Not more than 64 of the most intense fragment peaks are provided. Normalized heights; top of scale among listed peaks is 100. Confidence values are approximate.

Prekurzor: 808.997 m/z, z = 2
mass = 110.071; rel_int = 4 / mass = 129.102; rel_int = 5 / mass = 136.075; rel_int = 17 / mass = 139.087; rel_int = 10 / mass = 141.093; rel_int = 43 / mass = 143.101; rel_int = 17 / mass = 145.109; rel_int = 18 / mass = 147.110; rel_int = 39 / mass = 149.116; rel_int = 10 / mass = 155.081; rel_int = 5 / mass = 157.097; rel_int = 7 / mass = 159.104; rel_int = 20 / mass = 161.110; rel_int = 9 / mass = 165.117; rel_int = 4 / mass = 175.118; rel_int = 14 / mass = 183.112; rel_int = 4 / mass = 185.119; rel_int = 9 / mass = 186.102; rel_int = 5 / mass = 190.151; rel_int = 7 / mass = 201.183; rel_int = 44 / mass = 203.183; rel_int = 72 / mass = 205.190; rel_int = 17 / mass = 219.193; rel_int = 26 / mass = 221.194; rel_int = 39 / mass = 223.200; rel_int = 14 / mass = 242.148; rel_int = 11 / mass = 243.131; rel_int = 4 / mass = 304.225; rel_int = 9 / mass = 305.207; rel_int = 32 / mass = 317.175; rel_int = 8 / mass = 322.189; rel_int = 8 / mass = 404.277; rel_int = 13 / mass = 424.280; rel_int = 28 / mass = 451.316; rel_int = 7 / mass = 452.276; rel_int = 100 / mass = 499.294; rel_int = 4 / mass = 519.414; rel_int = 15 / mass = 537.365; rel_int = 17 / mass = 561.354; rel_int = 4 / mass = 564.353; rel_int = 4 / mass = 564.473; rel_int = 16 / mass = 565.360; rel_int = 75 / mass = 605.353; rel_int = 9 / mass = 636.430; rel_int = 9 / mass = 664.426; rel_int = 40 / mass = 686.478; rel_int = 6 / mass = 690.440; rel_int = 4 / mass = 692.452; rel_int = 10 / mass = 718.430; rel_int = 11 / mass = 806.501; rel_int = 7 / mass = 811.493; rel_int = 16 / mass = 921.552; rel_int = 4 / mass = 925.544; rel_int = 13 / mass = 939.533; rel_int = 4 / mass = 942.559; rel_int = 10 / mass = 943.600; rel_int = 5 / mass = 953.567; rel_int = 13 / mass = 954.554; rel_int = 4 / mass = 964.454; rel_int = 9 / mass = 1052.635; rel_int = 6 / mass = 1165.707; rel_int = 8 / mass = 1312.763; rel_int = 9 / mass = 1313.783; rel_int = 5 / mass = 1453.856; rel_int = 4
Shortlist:
1. [+304.2054]-FLVFNK[+304.2054]QL: 98%
PTMs: an iTRAQ 8-plex tag on the N-terminus and an iTRAQ 8-plex tag on K6; Share of listed intensity explained: 38%; From protein: Small ribosomal subunit protein bS6c (rps6, A0T0L0); Location: 91-98
Fragment annotation:
mz,ion
692.452,y3+
806.501,y4+
953.567,y5+
1052.635,y6+
1165.707,y7+
452.276,b1+
565.360,b2+
664.426,b3+
811.493,b4+
925.544,b5+
242.148,y2-H2O+
243.131,y2-NH3+
424.280,a1+
537.365,a2+
636.430,a3+
305.207,tag ion

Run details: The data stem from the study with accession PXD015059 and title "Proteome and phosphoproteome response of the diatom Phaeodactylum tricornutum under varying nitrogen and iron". Sample species: Phaeodactylum tricornutum. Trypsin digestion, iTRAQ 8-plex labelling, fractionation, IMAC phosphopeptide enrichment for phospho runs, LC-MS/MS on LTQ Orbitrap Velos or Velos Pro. The sample: material: cells. The digesting enzyme was trypsin. Mass spectrometer used: LTQ Orbitrap Velos.